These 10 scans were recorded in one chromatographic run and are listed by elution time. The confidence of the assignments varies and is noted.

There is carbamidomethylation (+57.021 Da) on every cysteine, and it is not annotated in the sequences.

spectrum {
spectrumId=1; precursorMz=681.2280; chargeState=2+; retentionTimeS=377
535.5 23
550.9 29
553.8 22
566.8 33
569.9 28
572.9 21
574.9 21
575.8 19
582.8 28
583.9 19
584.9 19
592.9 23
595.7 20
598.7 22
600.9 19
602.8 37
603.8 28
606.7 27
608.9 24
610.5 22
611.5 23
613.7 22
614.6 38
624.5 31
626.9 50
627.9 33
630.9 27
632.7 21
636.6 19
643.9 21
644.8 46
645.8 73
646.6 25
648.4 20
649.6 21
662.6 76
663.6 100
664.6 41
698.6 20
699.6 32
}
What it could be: no reliable match

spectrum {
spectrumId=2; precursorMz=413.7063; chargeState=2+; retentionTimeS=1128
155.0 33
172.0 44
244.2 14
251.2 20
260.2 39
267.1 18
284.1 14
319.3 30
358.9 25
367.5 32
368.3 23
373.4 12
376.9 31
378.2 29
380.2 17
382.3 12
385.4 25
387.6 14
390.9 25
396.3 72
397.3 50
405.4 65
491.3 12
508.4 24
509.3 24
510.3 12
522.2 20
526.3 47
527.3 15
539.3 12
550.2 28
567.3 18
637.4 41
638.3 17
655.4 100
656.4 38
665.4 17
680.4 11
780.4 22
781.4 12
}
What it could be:
1) GNEEHIK, probability 95%
Formula: C34H55N11O13; Monoisotopic mass: 825.3981 Da; Share of listed intensity explained: 43%
Fragment ions:
172.0  b2
260.2  y2
284.1  b3-NH3
380.2  y3-NH3
385.4  y6++
397.3  y3
509.3  y4-NH3
526.3  y4
527.3  y4 isotope
539.3  a5
550.2  b5-NH3
567.3  b5
655.4  y5
656.4  y5 isotope
680.4  b6

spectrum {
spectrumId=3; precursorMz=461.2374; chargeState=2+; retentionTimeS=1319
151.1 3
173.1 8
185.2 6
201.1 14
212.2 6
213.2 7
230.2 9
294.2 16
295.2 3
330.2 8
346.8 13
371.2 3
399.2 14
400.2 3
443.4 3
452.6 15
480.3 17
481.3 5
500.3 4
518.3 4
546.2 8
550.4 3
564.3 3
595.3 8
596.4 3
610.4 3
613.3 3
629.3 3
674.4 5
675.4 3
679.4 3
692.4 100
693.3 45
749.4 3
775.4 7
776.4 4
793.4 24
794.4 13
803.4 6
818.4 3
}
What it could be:
1) KTPDGEFK, probability 95%
Formula: C41H64N10O14; Monoisotopic mass: 920.4603 Da; Share of listed intensity explained: 69%
Fragment ions:
212.2  b2-H2O
213.2  b2-NH3
230.2  b2
294.2  y2
346.8  y6++
452.6  p-H2O++
480.3  y4
595.3  y5
596.4  y5 isotope
610.4  b6-H2O
674.4  y6-H2O
692.4  y6
693.3  y6 isotope
793.4  y7
794.4  y7 isotope

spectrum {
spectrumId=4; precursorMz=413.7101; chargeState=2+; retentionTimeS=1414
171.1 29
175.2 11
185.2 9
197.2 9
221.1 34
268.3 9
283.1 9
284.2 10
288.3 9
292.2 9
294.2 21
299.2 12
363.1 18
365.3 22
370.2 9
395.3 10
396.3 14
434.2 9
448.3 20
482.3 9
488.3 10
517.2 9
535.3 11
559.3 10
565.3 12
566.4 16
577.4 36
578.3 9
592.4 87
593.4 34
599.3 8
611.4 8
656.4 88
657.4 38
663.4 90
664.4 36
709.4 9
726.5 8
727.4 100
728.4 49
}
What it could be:
1) VAGSM[+15.9949]AFK, probability 85%
Formula: C36H59N9O11S; Monoisotopic mass: 825.4055 Da; Share of listed intensity explained: 39%
Fragment ions:
171.1  b2
294.2  y2
365.3  y3
434.2  a5
599.3  y5
656.4  y6
657.4  y6 isotope
709.4  y7-H2O
727.4  y7
728.4  y7 isotope

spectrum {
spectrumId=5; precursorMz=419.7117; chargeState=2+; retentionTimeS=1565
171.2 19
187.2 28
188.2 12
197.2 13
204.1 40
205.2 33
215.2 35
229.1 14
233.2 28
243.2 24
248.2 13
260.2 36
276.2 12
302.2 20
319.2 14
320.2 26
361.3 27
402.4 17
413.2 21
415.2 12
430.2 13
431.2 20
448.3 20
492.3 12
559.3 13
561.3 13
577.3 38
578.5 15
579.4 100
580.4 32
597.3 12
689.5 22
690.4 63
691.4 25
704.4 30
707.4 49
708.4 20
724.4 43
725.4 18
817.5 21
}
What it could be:
1) MQSMTIK, probability 85%
Formula: C34H63N9O11S2; Monoisotopic mass: 837.4088 Da; Share of listed intensity explained: 41%
Fragment ions:
243.2  b2-NH3
260.2  b2 or y2
319.2  a3
361.3  y3
492.3  y4
561.3  y5-H2O or b5-H2O
579.4  y5
580.4  y5 isotope
690.4  y6-NH3
691.4  y6-NH3 isotope
707.4  y6
708.4  y6 isotope

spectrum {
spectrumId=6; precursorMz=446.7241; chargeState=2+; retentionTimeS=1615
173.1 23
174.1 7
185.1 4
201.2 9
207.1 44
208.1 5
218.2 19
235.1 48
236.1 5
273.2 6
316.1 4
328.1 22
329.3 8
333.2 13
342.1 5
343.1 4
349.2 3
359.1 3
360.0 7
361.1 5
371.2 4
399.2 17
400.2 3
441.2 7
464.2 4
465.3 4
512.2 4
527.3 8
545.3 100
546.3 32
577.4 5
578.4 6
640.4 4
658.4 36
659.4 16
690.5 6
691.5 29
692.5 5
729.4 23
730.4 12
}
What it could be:
1) YALPDDAK, probability 85%
Formula: C40H61N9O14; Monoisotopic mass: 891.4338 Da; Share of listed intensity explained: 66%
Fragment ions:
201.2  y2-NH3
207.1  a2
218.2  y2
235.1  b2
273.2  y5++
316.1  y3-NH3
333.2  y3
527.3  y5-H2O
545.3  y5
546.3  y5 isotope
640.4  y6-H2O
658.4  y6
659.4  y6 isotope
729.4  y7
730.4  y7 isotope

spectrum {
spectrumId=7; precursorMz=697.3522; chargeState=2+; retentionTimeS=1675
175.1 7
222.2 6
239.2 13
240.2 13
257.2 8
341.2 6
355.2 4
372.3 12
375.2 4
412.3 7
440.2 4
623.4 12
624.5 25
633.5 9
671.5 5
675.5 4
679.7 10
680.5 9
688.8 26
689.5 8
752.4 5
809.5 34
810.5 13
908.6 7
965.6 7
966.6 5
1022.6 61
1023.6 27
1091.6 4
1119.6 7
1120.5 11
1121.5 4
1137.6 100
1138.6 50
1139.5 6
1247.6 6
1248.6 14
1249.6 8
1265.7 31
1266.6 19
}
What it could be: unidentified

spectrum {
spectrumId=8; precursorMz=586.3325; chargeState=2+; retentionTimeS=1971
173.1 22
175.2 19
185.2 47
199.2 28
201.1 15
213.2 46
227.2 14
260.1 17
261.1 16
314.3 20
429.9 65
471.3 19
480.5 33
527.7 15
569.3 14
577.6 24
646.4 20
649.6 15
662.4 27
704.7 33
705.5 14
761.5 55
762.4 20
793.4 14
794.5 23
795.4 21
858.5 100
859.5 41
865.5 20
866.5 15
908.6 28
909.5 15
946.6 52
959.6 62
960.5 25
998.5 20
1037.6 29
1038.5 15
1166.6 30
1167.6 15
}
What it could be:
1) VLTPVDLTGEK, probability 65%
Fragment ions:
185.2  a2
213.2  b2
314.3  b3
429.9  y8++
471.3  y9-H2O++
480.5  y9++
577.6  p-H2O++
662.4  y6
761.5  y7
762.4  y7 isotope
858.5  y8
859.5  y8 isotope
959.6  y9
960.5  y9 isotope

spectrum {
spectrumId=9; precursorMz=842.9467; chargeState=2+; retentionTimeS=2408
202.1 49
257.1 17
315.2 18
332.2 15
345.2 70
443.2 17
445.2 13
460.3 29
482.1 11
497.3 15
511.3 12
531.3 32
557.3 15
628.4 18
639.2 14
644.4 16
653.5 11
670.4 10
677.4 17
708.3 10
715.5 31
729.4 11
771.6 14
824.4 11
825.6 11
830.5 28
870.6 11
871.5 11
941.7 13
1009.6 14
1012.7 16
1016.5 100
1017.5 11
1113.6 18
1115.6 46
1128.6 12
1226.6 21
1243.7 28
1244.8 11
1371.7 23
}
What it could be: unknown

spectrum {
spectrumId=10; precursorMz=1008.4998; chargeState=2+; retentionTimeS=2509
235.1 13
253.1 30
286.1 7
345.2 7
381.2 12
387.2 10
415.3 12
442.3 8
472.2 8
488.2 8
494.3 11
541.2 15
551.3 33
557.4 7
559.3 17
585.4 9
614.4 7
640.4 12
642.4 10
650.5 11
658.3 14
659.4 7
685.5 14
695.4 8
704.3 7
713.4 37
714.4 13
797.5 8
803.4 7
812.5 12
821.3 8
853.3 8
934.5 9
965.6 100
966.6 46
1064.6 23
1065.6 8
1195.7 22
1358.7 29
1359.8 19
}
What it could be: no confident match

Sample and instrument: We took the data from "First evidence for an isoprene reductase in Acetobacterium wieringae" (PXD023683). Conditions of this sample: organism: enrichment culture (Acetobacterium wieringae and Comamonas sp.); material: cells; medium: H2/bicarbonate minimal medium; treatment: isoprene; time: 10 days. Enzyme: trypsin. Acquisition details: instrument Orbitrap Fusion Lumos, fragmentation HCD. Fragment masses are of low resolution, good to about 0.5 m/z.